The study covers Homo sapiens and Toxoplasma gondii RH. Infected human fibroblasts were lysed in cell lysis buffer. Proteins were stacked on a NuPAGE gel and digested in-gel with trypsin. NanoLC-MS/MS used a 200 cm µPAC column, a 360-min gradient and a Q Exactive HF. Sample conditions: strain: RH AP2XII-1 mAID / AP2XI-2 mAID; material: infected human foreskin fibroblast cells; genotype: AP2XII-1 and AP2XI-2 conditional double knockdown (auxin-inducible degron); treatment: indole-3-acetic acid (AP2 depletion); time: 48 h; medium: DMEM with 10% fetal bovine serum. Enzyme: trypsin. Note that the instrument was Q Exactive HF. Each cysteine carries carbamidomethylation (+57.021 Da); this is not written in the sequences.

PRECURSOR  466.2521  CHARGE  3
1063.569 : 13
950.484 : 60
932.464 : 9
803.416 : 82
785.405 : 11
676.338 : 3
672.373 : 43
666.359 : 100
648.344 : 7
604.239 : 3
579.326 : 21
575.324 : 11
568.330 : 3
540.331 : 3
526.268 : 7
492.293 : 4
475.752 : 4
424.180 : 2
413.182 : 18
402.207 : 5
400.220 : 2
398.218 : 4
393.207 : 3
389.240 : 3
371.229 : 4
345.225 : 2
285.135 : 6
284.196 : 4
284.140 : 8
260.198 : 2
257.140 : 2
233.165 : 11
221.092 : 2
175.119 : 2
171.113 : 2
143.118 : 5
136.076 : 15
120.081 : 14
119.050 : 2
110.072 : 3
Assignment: YGLLFHSSFIGR, 0.99
Mods: none | Error: +3.3 ppm | Bond coverage: 9 of 11 | Protein: Nucleolar protein 56 (BN1205_004330, B9PPQ9) | Species: Toxoplasma gondii | Measured neutral mass: 1395.734 Da | Order not shown by the fragments: Y1-G2, I10-G11
Fragment matches:
y6	666.359
y7	803.416
y8	950.484
y5	579.326
imm Y	136.076
imm F	120.081
y9	1063.569
y7-H2O	785.405
y6-H2O	648.344
int FH	285.135
int GL-CO	143.118
y4	492.293
int GLL	284.196
int LFH	398.218
imm H	110.072
y7-H2O 2+	393.207
b2	221.092
int FH-CO	257.140
y1	175.119
y3	345.225
int GL	171.113